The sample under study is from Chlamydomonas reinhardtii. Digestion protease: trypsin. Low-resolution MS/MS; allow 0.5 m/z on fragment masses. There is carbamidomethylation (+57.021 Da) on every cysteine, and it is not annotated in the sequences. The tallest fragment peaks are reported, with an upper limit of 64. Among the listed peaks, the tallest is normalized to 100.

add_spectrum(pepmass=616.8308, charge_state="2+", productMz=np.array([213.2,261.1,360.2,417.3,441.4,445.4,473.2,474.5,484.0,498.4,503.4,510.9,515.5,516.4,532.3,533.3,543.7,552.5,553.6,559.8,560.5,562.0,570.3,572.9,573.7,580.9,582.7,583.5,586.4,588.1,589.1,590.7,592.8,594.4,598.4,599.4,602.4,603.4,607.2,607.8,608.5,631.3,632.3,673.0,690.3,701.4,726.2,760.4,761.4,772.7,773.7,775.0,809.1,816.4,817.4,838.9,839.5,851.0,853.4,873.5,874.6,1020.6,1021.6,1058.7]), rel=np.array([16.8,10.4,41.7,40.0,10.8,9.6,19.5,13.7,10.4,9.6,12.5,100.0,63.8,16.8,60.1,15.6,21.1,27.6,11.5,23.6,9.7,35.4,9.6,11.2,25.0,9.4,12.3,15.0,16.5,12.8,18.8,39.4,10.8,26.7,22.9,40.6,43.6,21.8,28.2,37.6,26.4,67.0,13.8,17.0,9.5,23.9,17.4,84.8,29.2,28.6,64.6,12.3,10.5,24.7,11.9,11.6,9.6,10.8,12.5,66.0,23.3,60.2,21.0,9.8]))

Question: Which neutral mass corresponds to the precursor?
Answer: Computed: 1231.647 Da. Method: (m/z − 1.00728) × 2.

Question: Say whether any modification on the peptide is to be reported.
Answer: Nope.

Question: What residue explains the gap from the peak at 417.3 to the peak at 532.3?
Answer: The distance between the peaks is 115.0, which fits the residue mass of aspartate (D), 115.0.

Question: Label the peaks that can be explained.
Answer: 213.2 b2, 360.2 y4, 417.3 y5, 445.4 a4, 473.2 b4, 510.9 y10 2+, 532.3 y6, 533.3 y6 iso1, 602.4 b5, 603.4 b5 iso1, 607.8 precursor-H2O 2+, 631.3 y7, 632.3 y7 iso1, 701.4 b6, 760.4 y8, 761.4 y8 iso1, 816.4 b7, 817.4 b7 iso1, 873.5 y9 or b8, 1020.6 y10, 1021.6 y10 iso1, 1058.7 b11

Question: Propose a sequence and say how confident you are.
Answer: VLFLEVDGGGAR, very strong

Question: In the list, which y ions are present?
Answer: y4, y5, y6, y7, y8 and y10.

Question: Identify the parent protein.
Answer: A-kinase anchor protein 7-like phosphoesterase domain-containing protein (CHLRE_06g268501v5, A0A2K3DN71), residues 401 to 412.